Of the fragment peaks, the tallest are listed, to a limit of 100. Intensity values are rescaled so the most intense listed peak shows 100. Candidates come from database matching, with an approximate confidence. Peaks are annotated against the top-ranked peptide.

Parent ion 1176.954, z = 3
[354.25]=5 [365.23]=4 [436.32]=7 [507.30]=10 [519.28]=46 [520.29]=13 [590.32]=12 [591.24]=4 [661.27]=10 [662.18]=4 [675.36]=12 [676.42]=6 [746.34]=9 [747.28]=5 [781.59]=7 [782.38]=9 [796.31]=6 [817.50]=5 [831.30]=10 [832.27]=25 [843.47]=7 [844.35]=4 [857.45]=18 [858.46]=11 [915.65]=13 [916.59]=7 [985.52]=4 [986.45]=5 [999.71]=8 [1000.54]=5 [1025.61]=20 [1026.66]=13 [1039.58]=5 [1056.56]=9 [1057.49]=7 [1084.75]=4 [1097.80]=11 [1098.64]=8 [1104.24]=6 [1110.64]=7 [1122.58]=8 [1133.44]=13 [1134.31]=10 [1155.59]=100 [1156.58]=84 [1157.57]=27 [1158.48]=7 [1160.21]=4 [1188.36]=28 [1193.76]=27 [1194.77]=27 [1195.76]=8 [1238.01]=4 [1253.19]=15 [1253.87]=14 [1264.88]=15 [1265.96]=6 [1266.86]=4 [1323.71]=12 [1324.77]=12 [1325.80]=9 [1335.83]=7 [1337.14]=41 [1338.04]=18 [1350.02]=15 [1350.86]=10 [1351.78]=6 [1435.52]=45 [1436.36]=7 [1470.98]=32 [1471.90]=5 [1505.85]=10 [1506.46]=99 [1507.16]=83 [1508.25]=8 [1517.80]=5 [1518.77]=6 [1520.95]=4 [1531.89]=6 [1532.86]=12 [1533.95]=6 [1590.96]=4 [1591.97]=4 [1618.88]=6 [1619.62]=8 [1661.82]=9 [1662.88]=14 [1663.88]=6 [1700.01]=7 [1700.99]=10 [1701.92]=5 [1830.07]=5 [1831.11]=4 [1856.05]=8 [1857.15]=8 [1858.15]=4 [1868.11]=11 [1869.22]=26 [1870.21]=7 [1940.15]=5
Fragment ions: 519.28 is y4; 590.32 is y5; 661.27 is y6; 857.45 is y8; 1025.61 is y10; 1193.76 is y12; 1264.88 is y13; 1335.83 is y14; 1531.89 is y16; 1700.01 is y18; 1868.11 is y20; 985.52 is b9; 1056.56 is b10; 1155.59 is b11; 1323.71 is b13; 1590.96 is b16; 1661.82 is b17; 1830.07 is b19; 915.65 is b19^2; 999.71 is b21^2; 1097.80 is b23^2; 1133.44 is b24^2; 1337.14 is b29^2; 1505.85 is b33^2; 520.29 is y4 isotope; 591.24 is y5 isotope; 662.18 is y6 isotope; 858.46 is y8 isotope; 1026.66 is y10 isotope; 1057.49 is b10 isotope; 1156.58 is b11 isotope; 1265.96 is y13 isotope; 1591.97 is b16 isotope; 1831.11 is b19 isotope
Peptide: FASHPNPAYAVPAPVAAPAPAPVAAPAPAPVAAPQQF, highly likely, 90%
Formula: C167H246N42O43
Theoretical neutral mass: 3527.8354 Da
Explained intensity: 41%
Protein's organism: Paratrimastix pyriformis
Observed mass: 3527.840 Da
Stretches of unproven order: F1-Y9, P12-A13, P14-A16, P18-A19, P20-A21, P22-V23, P26-A27, P28-A29, P30-V31, P34-F37

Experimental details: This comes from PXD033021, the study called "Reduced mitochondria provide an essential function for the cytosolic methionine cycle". Material from Paratrimastix pyriformis was analysed. Conditions of this sample: material: cells; tmt channels: differential centrifugation subcellular fractions (LOPIT). Digested with trypsin. Spectra were acquired by CID fragmentation; the instrument was Orbitrap Fusion. MS2 resolution: low (0.5 m/z tolerance).